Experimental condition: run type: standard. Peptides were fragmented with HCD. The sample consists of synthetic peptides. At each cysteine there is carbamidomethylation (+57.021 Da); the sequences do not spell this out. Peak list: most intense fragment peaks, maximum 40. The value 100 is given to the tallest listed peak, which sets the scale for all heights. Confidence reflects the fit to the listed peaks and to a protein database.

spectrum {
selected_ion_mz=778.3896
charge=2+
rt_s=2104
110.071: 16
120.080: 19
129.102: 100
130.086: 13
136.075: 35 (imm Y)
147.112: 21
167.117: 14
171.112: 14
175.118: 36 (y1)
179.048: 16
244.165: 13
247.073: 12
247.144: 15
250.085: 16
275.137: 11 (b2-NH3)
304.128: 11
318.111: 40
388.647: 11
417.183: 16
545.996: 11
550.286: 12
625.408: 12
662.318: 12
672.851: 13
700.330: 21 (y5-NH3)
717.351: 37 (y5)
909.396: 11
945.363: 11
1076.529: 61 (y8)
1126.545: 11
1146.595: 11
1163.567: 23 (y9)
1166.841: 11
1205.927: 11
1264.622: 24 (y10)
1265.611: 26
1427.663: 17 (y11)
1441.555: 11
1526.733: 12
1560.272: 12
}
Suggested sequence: KYTSPVYPWMQR
Certainty: 0.99
Competing matches: none close
Modified residues: none; Formula: C73H106N18O18S; Intensity explained: 33%; Backbone bonds with an ion: 6 of 11